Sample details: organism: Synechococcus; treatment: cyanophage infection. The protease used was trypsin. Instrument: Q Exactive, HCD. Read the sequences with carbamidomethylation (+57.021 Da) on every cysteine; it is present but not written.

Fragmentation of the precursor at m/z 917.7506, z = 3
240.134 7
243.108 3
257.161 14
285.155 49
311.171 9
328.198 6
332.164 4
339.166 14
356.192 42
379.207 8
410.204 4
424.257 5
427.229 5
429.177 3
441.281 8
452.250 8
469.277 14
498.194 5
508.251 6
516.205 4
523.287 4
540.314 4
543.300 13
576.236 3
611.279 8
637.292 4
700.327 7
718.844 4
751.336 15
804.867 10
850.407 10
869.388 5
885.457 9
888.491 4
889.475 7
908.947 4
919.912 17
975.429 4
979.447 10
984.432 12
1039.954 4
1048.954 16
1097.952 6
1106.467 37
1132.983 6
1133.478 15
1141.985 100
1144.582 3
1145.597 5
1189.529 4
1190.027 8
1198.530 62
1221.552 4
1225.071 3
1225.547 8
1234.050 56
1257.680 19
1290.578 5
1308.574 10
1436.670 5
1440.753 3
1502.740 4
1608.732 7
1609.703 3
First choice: GNIAIADEETEGDKSNQEVNEEGFR [98%]
Mods: none | Theoretical neutral mass: 2750.2267 Da | Bond coverage: 19 of 24 | Neutral mass: 2750.230 Da | Order not shown by the fragments: G1-N2, G12-D13, N16-Q17, G23-R25
Fragment annotation: 243.108 is internal NQ, 257.161 is a3+, 285.155 is b3+, 328.198 is a4+, 339.166 is b4-NH3+, 356.192 is b4+, 379.207 is y3+, 441.281 is a5+, 452.250 is b5-NH3+, 469.277 is b5+, 508.251 is y4+, 523.287 is b6-NH3+, 540.314 is b6+, 611.279 is y10++, 637.292 is y5+, 718.844 is y12++, 751.336 is y6+, 804.867 is y14++, 850.407 is y7+, 869.388 is y15++, 919.912 is y16++, 975.429 is y17-H2O++, 979.447 is y8+, 984.432 is y17++, 1039.954 is y18-H2O++, 1048.954 is y18++, 1097.952 is y19-NH3++, 1106.467 is y19++, 1132.983 is y20-H2O++, 1133.478 is y20-NH3++, 1141.985 is y20++, 1189.529 is y21-H2O++, 1190.027 is y21-H2O++ 13C, 1198.530 is y21++, 1221.552 is y10+, 1234.050 is y22++, 1290.578 is y23++, 1308.574 is y11+, 1436.670 is y12+, 1608.732 is y14+